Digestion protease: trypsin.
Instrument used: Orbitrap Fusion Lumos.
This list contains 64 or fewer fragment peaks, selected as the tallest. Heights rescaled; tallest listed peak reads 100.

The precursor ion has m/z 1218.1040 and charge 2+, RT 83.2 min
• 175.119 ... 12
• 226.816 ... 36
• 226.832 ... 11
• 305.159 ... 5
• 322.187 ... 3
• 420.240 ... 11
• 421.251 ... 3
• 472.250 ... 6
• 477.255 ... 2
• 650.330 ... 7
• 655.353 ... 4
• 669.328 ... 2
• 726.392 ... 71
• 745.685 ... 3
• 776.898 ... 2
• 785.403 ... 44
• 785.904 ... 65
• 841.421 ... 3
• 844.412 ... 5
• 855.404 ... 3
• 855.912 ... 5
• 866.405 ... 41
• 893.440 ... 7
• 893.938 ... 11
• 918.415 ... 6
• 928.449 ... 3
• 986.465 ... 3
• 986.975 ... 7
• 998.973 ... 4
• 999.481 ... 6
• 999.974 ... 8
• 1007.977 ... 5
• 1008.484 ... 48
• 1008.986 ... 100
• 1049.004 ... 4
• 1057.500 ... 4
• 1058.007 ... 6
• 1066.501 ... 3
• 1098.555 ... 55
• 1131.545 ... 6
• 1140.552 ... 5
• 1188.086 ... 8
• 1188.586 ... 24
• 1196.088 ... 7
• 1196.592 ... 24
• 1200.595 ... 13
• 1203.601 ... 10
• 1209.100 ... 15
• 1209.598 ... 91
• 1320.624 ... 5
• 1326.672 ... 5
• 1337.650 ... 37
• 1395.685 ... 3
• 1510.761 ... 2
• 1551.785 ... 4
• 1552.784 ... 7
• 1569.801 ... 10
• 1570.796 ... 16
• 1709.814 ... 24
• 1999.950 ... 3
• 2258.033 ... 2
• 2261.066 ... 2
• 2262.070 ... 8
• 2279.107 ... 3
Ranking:
- (tmtpro)-DTETDSRLDGLSDAFSVFR (near certain, 99%)
Mods: a TMTpro tag on the N-terminus
Calculated monoisotopic mass: 2434.1937 Da
Precursor mass error: -0.1 ppm
Cleavages seen: 12 of 18
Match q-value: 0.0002
Residues whose order the peaks leave open: T2-E3, T4-D5, S6-R7, L8-D9, G10-L11, F15-S16
Assigned peaks:
  175.12 y1
  305.16 y2-NH3
  322.19 y2
  420.24 b1
  421.25 y3
  472.25 internal DSRL
  650.33 b3
  655.35 y5
  669.33 b9^2
  726.39 y6
  776.90 y14-NH3^2
  785.40 y14^2
  785.90 y14^2 isotope
  841.42 y7
  855.40 b13^2
  855.91 b13^2 isotope
  866.41 b5
  893.44 y16^2
  893.94 y16^2 isotope
  928.45 y8
  998.97 b16-H2O^2
  999.48 b16-H2O^2 isotope
  999.97 y18-NH3^2
  1007.98 b16^2
  1008.48 y18^2
  1008.99 y18^2 isotope
  1049.00 b17-NH3^2
  1057.50 b17^2
  1058.01 b17^2 isotope
  1098.56 y10
  1209.10 p-H2O^2
  1209.60 p-NH3^2
  1320.62 b9-NH3
  1326.67 y12
  1337.65 b9
  1551.79 y14-H2O
  1552.78 y14-NH3
  1569.80 y14
  1570.80 y14 isotope
  1709.81 b13
  2261.07 b18